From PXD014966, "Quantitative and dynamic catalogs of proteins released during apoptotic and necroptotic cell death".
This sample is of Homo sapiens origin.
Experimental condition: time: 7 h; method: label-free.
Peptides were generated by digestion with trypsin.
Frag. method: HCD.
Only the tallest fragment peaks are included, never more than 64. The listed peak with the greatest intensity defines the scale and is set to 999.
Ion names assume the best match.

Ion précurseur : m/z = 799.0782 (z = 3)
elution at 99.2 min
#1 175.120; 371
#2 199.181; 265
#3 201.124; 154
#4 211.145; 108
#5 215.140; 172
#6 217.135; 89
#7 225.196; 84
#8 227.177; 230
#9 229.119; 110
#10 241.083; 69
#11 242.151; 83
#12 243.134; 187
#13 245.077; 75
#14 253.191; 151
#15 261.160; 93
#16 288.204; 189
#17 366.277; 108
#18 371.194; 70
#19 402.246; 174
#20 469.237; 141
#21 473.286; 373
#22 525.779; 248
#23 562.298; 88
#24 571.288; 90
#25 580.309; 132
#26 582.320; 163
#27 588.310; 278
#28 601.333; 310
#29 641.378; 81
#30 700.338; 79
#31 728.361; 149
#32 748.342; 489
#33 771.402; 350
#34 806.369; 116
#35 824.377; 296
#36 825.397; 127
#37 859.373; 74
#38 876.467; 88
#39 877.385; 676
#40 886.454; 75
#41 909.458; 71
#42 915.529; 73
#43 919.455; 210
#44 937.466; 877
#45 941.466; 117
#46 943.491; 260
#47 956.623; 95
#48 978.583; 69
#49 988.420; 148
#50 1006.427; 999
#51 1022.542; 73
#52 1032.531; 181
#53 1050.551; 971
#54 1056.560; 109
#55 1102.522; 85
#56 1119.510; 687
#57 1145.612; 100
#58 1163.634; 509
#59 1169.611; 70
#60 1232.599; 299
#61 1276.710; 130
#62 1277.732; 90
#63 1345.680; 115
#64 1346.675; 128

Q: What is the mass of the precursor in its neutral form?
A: Subtract 1.00728 from the m/z and multiply the result by 3: 2394.213 Da.

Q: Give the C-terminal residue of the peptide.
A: It is arginine (R).

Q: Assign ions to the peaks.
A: 175.120 y1 +R, 288.204 y2 +I, 402.246 y3 +N, 473.286 y4 +A, 588.310 y5 +D, 748.342 y6 +C(+57.02), 877.385 y7 +E, 1006.427 y8 +E, 1119.510 y9 +L, 1232.599 y10 +L, 1345.680 y11 +L, 580.309 b5, 824.377 b7 +ED, 937.466 b8 +L, 469.237 b8^2, 1050.551 b9 +I, 525.779 b9^2, 1163.634 b10 +L, 582.320 b10^2, 1276.710 b11 +L, 571.288 y5-NH3, 859.373 y7-H2O, 988.420 y8-H2O, 1056.560 y18-NH3^2, 562.298 b5-H2O, 806.369 b7-H2O, 919.455 b8-H2O, 1032.531 b9-H2O, 1145.612 b10-H2O, 199.181 int(LI-CO), 201.124 int(SL), 215.140 int(IE-CO), 227.177 int(LI), 229.119 int(DL), 243.134 int(IE), 245.077 int(ED), 1346.675 y11 13C

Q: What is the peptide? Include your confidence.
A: EHSLIEDLILLLEEC(+57.02)DANIR (99%)

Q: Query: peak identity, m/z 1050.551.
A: Assignment for m/z 1050.551: b9, i.e. the first 9 residues (EHSLIEDLI), charge 1+.

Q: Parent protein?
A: Histone-lysine N-methyltransferase SMYD3 (SMYD3, Q9H7B4), residues 407 to 426.